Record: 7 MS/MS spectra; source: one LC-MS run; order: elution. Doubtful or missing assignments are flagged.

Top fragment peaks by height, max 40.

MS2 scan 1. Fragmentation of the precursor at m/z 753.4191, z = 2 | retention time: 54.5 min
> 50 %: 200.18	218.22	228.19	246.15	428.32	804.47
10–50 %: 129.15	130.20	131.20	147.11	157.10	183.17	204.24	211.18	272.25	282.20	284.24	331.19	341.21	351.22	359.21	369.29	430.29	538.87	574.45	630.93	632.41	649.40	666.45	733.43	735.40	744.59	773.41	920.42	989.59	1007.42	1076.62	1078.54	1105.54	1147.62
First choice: SSALASK(+57.02)ATGFPIAK - 0.90
Ions assigned:
y4 428.32
b3-H2O 228.19
y8 804.47
y2 or a3 218.22
b3 246.15
y2-H2O 200.18
y10 1076.62
precursor-H2O(2+) 744.59
y11 1147.62
y11(2+) 574.45
y1 or a2 147.11
y7 733.43
b11 1078.54
b4 359.21
y12(2+) 630.93
y3 or a4 331.19
y6 632.41
y9 989.59
y1-H2O 129.15
b8 773.41
b5 430.29
b4-H2O 341.21
y13(2+) 666.45
y10(2+) 538.87
b2-H2O 157.10

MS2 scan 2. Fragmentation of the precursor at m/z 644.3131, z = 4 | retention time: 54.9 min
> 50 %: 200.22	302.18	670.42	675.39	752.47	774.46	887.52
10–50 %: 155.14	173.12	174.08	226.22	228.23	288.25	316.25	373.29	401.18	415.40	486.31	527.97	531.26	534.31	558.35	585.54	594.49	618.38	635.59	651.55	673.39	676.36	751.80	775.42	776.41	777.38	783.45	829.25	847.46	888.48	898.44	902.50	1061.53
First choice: VETHNHPTAISPW(+31.99)PGAATGSGGEIR - 0.35
Ions assigned:
a3 302.18
y7 675.39
y8 776.41
b13(2+) 751.80
b15(2+) 829.25
b11(2+) 594.49
y9 847.46
y2 288.25
b8-H2O 898.44
y5 531.26
b14(3+) 534.31
y6 618.38
y8 isotope 777.38
y7 isotope 676.36

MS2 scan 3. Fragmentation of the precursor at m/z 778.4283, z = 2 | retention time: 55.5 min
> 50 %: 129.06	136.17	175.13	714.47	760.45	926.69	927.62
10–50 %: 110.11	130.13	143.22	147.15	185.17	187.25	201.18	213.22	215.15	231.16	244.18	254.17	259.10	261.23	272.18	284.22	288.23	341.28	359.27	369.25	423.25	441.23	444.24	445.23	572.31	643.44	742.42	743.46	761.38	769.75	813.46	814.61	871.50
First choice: EEVTAVLAVAKPGDR selected as M+1 - 0.99
Ions assigned:
y1 175.13
y9 926.69
y8 813.46
b2 259.10
y4 444.24
y7 742.42
b4-H2O 441.23
a2 231.16
y5 572.31
y6 643.44

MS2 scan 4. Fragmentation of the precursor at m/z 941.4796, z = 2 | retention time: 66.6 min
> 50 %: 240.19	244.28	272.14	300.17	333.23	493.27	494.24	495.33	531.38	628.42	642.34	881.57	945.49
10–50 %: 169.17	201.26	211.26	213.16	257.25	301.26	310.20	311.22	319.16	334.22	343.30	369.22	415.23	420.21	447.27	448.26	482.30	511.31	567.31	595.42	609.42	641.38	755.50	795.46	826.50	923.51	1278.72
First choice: AEAAPAAAGGGIPGM(+15.99)LPW(+3.99)PK - 0.40
Ions assigned:
y8 945.49
b3 272.14
y4 531.38
y2 or a3 244.28
b6-H2O 493.27
b2 201.26
b4 343.30
b6 511.31

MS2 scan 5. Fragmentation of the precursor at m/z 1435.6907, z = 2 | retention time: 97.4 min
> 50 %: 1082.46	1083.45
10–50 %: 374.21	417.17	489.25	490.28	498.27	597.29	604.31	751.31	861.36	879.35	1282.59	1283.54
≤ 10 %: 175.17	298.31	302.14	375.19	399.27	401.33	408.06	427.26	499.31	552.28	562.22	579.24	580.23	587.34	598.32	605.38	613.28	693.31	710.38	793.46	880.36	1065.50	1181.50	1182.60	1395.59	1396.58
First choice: TAEDYLGEPVTEAVITVPAYFN(+0.98)DAQR - 0.85; or TAEDYLGEPVTEAVITVPAYFNDAQ(+0.98)R - 0.10
The doubt is over which residue is modified.
Ions assigned (first sequence):
y9 1082.46
y9 isotope 1083.45
y4 489.25
y3 374.21
y5 604.31
b8 879.35
y11 1282.59
b4 417.17
y6 751.31
y4 isotope 490.28
y11 isotope 1283.54
b8-H2O 861.36
y10 1181.50
b5 580.23
b3 302.14
b6 693.31
b8 isotope 880.36
b4-H2O 399.27
b5-H2O 562.22
y10 isotope 1182.60
y3 isotope 375.19
y1 175.17
y12 1395.59
a5 552.28
y9-NH3 1065.50
y12 isotope 1396.58
y5-NH3 587.34
y5 isotope 605.38

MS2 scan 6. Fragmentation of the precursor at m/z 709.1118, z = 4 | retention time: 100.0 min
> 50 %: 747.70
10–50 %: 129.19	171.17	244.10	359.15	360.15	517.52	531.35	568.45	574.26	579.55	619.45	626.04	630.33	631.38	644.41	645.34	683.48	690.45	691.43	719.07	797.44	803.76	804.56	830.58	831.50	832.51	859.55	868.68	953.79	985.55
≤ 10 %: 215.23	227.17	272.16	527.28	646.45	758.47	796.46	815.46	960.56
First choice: DN(+0.98)EVDKILGLEIGADDYITKPFNPR - 0.95
Ions assigned:
y13(2+) 747.70
y5 630.33
y7 859.55
b13-H2O(2+) 690.45
y15(2+) or y23(3+) 868.68
b7-H2O 797.44
y12(2+) 719.07
y15(3+) 579.55
y10(2+) 626.04
b3 360.15
y9(2+) 568.45
y5 isotope 631.38
y11(2+) 683.48
b9 985.55
y17(2+) 953.79
b5 574.26
y6 758.47
b7 815.46
y2 272.16

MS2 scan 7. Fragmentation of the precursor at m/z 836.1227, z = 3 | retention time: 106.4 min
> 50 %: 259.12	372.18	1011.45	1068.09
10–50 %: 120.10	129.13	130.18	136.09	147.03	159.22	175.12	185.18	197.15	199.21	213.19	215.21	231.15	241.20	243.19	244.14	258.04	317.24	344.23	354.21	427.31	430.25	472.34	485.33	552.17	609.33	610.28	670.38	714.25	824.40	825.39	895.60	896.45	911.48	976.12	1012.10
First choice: (+27.99)-TEIIAETGAGQHGVASALASALLGLK - 0.40
Ions assigned:
b2 259.12
b3 372.18
y22(2+) 1011.45
y23(2+) 1068.09
b4 485.33
y21(2+) 976.12
a2 231.15
y20(2+) 911.48
b3-H2O 354.21
b9-H2O 896.45
y1 147.03
a3 344.23
y1-H2O 129.13
y4 430.25
y2-NH3 or b4(2+) 243.19
y3 317.24
y3(2+) 159.22
b2-H2O 241.20

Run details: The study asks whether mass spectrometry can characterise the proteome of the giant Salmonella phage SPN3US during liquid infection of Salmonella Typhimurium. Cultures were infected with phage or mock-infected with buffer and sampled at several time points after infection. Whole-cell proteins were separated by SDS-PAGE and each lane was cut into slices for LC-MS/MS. Sample details: organism: Salmonella enterica serovar Typhimurium; material: cells; medium: M9CA medium with glucose. Digested with trypsin. These spectra were measured on Orbitrap Fusion Lumos. The fragment scans are low resolution (about ±0.5 m/z).